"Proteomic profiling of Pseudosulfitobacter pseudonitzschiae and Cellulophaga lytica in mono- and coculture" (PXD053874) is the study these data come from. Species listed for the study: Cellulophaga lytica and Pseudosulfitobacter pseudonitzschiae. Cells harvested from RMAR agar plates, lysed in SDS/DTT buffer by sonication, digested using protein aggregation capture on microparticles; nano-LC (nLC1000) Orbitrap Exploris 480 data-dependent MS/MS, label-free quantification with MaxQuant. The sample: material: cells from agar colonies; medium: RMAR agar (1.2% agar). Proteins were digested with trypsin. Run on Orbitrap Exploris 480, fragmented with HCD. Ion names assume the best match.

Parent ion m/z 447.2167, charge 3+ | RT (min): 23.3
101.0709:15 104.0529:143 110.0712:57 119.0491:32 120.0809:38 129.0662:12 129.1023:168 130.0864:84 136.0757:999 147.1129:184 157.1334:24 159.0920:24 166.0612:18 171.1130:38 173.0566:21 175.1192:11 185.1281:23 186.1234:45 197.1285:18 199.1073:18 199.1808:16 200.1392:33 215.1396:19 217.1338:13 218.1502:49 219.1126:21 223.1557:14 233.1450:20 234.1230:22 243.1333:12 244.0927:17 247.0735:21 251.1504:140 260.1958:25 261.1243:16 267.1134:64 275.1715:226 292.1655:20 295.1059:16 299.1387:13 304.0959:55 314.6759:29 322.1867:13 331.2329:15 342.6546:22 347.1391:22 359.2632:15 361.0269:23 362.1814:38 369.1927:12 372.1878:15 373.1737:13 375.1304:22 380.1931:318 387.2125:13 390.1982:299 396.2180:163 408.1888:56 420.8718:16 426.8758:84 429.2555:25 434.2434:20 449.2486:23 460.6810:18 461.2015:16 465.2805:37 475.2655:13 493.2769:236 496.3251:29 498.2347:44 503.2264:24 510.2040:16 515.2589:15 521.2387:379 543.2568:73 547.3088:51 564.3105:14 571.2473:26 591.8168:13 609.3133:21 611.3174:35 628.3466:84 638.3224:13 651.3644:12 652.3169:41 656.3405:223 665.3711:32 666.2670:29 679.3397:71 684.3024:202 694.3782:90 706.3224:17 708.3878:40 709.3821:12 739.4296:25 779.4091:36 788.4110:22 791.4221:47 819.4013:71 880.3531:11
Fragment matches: int GA-CO = 101.07; Imm-M = 104.05; Imm-H = 110.07; int GA = 129.07; y1-H2O = 129.10; y1-NH3 = 130.09; Imm-Y = 136.08; y1 = 147.11; int DG = 173.06; y2-H2O = 200.14; int EL-CO = 215.14; y2 = 218.15; a2 = 223.16; int EL = 243.13; int DGA = 244.09; int MD = 247.07; b2 = 251.15; y5^2 = 261.12; y3 = 275.17; int MDG = 304.10; y6^2 = 342.65; b3-H2O = 362.18; y4-H2O = 372.19; y4-NH3 = 373.17; int MDGA = 375.13; b3 = 380.19; y4 = 390.20; a4 = 465.28; b4-H2O = 475.27; b4 = 493.28; y5-H2O = 503.23; y5 = 521.24; int HELY = 543.26; a5 = 628.35; b5 = 656.34; y6 = 684.30; b6 = 819.40
Assignment: LHELYYMDGAK, firm, 99%
Modified residues: none | Formula: C61H90N14O18S | Monoisotopic mass: 1338.6278 Da | Taxon: Cellulophaga lytica | Order not shown by the fragments: L1-H2